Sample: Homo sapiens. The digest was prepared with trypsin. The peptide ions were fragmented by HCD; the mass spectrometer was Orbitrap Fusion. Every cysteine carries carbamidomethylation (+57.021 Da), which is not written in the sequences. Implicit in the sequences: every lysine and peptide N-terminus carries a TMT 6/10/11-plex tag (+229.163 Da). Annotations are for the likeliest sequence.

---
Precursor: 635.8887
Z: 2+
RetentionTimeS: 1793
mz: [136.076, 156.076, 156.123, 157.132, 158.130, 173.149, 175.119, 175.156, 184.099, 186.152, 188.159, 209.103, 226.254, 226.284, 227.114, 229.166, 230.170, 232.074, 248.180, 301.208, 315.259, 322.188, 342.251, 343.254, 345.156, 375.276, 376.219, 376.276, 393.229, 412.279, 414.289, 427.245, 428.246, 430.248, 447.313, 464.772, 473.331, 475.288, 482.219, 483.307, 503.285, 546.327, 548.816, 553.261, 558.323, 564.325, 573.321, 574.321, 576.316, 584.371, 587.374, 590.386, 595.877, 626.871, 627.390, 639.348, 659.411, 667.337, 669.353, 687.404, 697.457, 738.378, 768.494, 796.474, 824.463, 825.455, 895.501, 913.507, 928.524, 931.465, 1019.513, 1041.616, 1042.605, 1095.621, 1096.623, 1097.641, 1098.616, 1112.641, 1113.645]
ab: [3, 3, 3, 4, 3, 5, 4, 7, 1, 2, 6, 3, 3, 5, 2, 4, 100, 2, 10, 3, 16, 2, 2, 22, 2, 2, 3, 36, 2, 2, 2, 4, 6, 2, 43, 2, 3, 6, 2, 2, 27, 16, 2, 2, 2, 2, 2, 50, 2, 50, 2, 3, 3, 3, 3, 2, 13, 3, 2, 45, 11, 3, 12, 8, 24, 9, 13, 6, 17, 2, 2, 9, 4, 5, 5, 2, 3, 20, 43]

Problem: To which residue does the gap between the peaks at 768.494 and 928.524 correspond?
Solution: The spacing comes out at 160.030. That corresponds to cysteine (C) with carbamidomethylation, residue mass 160.031.

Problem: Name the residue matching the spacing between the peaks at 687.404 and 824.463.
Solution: The interval measures 137.059 and matches histidine (H), residue mass 137.059.

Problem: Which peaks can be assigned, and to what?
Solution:
376.276 → y1
447.313 → y2
584.371 → y3
697.457 → y4
768.494 → y5
928.524 → y6
343.254 → b1
503.285 → b2
574.321 → b3
687.404 → b4
824.463 → b5
895.501 → b6
315.259 → a1
475.288 → a2
546.327 → a3
659.411 → a4
796.474 → a5
209.103 → internal HA
232.074 → internal CA
322.188 → internal AIH
482.219 → internal CAIH
230.170 → tag ion

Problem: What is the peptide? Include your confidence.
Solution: LCAIHAK
Est. probability: 0.99

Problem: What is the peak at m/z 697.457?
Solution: The peak at m/z 697.457 is y4: the last 4 residues (IHAK), charge 1+.

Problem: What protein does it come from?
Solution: Histone H3.3 (H3-3A, P84243), residues 110 to 116; it is shared, with other genes numbering 4.

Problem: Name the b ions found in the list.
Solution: b1, b2, b3, b4, b5 and b6.